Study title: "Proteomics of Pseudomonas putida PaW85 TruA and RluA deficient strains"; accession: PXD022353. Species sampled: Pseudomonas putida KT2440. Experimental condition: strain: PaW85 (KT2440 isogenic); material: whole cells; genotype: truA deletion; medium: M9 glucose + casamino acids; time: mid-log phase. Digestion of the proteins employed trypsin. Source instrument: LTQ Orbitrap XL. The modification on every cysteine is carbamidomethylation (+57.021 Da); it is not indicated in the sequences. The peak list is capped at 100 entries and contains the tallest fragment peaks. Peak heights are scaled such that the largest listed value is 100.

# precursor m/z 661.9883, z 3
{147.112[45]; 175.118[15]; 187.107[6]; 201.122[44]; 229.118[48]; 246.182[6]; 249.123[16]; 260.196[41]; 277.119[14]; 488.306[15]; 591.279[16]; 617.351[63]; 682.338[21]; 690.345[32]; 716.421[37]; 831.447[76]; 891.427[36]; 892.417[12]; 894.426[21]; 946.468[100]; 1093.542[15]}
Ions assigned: y1 +K 147.112, y2 +V 246.182, y4 +EL 488.306, y5 +E 617.351, y6 +V 716.421, y7 +D 831.447, y8 +D 946.468, y9 +F 1093.542, b2 +FE 277.119, b5 +KGE 591.279, b6 +V 690.345, b8 +SN 891.427, a2 249.123, internal VS 187.107, internal EV-CO 201.122, internal EV 229.118
Best match: FEKGEVSNFDDVEELVK
ID confidence: 0.99
Elemental formula: C88H134N20O32 | Theoretical neutral mass: 1982.9473 Da | Mass error: -2.1 ppm | Matched intensity: 84% | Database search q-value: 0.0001 | Protein: Uncharacterized protein (PP_3909, Q88G17) | Protein positions: 56-72 | Organism: Pseudomonas putida | Observed mass: 1982.943 Da | Residues whose order the peaks leave open: F1-E2, K3-E5, S7-N8, E14-L15